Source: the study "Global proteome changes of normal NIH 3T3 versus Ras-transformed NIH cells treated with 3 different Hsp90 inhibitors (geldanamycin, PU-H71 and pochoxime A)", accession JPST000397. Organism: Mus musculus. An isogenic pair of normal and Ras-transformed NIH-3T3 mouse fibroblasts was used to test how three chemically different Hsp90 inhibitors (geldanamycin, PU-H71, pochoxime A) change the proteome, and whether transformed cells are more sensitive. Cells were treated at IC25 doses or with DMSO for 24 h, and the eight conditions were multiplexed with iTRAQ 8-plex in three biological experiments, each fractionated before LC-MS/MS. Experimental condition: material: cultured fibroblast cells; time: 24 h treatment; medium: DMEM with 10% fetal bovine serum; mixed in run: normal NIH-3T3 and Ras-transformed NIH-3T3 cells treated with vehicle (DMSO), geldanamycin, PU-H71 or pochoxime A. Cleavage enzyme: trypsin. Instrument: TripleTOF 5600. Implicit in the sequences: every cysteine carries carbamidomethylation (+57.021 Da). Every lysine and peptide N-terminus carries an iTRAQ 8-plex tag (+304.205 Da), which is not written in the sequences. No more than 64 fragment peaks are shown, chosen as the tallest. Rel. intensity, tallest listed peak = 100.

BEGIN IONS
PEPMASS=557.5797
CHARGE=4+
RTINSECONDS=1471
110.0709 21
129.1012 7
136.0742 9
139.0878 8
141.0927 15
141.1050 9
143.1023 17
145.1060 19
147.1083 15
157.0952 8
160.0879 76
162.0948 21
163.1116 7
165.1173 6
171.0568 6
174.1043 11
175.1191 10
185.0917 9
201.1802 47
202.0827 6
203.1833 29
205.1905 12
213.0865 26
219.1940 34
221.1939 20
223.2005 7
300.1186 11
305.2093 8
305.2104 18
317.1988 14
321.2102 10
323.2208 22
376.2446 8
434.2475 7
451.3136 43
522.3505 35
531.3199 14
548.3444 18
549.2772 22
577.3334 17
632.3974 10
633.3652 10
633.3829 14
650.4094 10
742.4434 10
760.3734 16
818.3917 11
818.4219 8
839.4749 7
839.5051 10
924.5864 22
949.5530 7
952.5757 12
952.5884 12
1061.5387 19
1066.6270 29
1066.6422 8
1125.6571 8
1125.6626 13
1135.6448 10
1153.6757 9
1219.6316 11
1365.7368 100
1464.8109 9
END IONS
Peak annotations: 1365.7368 (b10), 451.3136 (y1), 522.3505 (y2), 1066.6270 (b7), 924.5864 (a6), 548.3444 (b2), 305.2104 (whole tag), 577.3334 (b8^2), 531.3199 (b2-17), 317.1988 (y3-17^2), 633.3829 (y3-17), 1125.6626 (a8), 952.5884 (b6), 300.1186 (internal SPD), 1135.6448 (b8-18), 632.3974 (y3-18), 650.4094 (y3), 839.5051 (b5), 742.4434 (b4), 1153.6757 (b8), 1464.8109 (b11)
Leading candidate: SRPPPINSPDVLQAK - 0.99
Modified residues: only the fixed ones
Elemental formula: C85[13C]14H167N27[15N]2O28
Monoisotopic mass: 2226.2946 Da
Precursor mass error: -2.2 ppm
Explained intensity: 40%
Backbone bonds with an ion: 11 of 14
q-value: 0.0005
Organism: Mus musculus
Order taken from the database: S1-R2, P9-D10